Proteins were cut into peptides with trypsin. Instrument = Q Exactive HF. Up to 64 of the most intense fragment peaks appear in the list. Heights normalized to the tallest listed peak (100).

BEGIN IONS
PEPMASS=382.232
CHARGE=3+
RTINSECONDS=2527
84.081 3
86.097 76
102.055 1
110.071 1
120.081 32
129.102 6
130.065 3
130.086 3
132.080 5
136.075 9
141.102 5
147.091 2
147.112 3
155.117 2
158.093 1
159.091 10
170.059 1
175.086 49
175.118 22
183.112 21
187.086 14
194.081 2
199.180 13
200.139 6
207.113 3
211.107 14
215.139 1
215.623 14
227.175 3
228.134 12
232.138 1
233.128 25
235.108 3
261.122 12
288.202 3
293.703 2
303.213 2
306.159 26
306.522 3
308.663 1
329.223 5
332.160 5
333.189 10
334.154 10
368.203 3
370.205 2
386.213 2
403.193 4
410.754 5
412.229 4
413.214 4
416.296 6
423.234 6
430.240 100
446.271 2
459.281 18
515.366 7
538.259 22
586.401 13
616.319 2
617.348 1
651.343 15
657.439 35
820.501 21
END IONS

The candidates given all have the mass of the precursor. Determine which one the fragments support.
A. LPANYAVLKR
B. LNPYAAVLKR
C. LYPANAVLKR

B
Ion matches (b and y): 6 for A, 12 for B and 6 for C.

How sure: 0.99
Ion assignments: 84.081 K-NH3 immonium, 86.097 L/I immonium, 136.075 Y immonium, 158.093 y(1)-NH3, 175.118 y(1), 200.139 a(2), 211.107 b(2)-NH3, 228.134 b(2), 293.703 y(5)++, 303.213 y(2), 306.522 y(8)+++, 329.223 y(6)++, 332.160 internal-PYA, 403.193 internal-PYAA, 410.754 y(7)++, 416.296 y(3), 459.281 y(8)++, 515.366 y(4), 586.401 y(5), 657.439 y(6), 820.501 y(7)